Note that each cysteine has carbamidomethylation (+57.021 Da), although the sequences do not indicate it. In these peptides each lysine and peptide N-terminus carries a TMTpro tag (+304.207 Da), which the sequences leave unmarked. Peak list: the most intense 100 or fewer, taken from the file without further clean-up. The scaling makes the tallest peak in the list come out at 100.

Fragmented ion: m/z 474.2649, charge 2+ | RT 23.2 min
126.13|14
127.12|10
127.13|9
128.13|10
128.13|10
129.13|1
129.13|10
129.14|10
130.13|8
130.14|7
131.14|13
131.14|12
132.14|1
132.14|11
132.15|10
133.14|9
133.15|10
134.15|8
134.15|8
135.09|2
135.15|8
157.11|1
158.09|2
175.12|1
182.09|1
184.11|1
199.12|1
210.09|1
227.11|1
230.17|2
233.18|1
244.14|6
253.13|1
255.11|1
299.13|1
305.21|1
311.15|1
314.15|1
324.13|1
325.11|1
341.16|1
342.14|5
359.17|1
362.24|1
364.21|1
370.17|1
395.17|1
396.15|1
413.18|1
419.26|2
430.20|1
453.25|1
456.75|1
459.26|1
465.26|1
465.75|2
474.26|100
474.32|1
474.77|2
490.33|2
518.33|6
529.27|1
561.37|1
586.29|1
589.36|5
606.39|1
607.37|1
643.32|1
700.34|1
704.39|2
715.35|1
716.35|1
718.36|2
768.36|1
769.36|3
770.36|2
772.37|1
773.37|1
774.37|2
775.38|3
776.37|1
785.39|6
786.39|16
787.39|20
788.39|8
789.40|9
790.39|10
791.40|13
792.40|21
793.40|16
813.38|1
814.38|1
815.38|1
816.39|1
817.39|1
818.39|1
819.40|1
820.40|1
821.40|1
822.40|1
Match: GGVADS[-18.0106]R
Assignment confidence: fairly confident
Close rivals: n/a
Modifications: dehydration on S6
Chemical formula: C33[13C]7H67N11[15N]2O13
Monoisotopic mass: 946.5157 Da
Share of listed intensity explained: 66%
Cleavages seen: 6 of 6
Protein: Choline transporter-like protein 1 (SLC44A1, Q8WWI5)
Residues: 639-645
Species: Homo sapiens
Neutral mass: 946.515 Da
Peak identities:
175.12 y1
244.14 y2
359.17 y3
430.20 y4
529.27 y5
586.29 y6
362.24 b1
419.26 b2
518.33 b3
589.36 b4
704.39 b5
157.11 y1-H2O
158.09 y1-NH3
227.11 y2-NH3
341.16 y3-H2O
342.14 y3-NH3
413.18 y4-NH3
490.33 a3
561.37 a4
465.26 precursor-H2O 2+
465.75 precursor-NH3 2+
474.26 precursor 2+
305.21 cleaved tag
126.13 tag reporter
127.12 tag reporter
127.13 tag reporter
128.13 tag reporter
128.13 tag reporter
129.13 tag reporter
129.13 tag reporter
129.14 tag reporter
130.13 tag reporter
130.14 tag reporter
131.14 tag reporter
131.14 tag reporter
132.14 tag reporter
132.14 tag reporter
132.15 tag reporter
133.14 tag reporter
133.15 tag reporter
134.15 tag reporter
134.15 tag reporter
135.15 tag reporter
474.77 precursor 2+ iso1

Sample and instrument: The sample was prepared from Homo sapiens. Sample conditions: run type: fraction series; extract: Fe-NTA phosphopeptide enrichment; fraction: 19. The proteins underwent trypsin digestion. The measurements used Orbitrap Ascend as the mass spectrometer and HCD for fragmentation.